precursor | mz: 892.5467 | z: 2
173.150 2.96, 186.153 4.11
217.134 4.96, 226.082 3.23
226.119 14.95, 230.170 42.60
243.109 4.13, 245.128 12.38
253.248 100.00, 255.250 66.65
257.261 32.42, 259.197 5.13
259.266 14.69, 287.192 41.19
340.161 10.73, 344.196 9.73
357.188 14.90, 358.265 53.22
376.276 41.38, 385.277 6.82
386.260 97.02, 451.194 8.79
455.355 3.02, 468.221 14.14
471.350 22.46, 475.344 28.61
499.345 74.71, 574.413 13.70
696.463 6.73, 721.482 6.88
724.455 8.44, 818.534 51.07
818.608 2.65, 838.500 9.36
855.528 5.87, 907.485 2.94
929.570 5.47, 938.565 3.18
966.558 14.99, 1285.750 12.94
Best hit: [TMT6plex]-GVLPQNQPFVVK[TMT6plex]
Confidence in the match: 0.99
Modified residues: a TMT 6/10/11-plex tag on the N-terminus and a TMT 6/10/11-plex tag on K12; Elemental formula: C78[13C]8H140N18[15N]2O20; Calculated monoisotopic mass: 1783.0762 Da; Error: +1.5 ppm; Explained intensity: 69%; Backbone bonds with an ion: 10 of 11; Order taken from the database: P4-Q5
Identified fragments:
mz,ion
217.134,int(PF-CO)
226.119,int(PQ)
230.170,tag ion
243.109,int(QN)
245.128,int(PF)
259.197,a1+
287.192,b1+
340.161,int(PQN)
344.196,int(PFV)
358.265,a2+
376.276,y1+
386.260,b2+
468.221,int(PQNQ)
471.350,a3+
475.344,y2+
499.345,b3+
574.413,y3+
696.463,a5+
721.482,y4+
724.455,b5+
818.534,y5+
838.500,b6+
929.570,y6-NH3+
938.565,a7+
966.558,b7+
1285.750,y9+

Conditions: Sampled organism(s): Lathyrus oleraceus subsp. oleraceus. The digest was prepared with trypsin. The mass spectrometer used for acquisition was Q Exactive.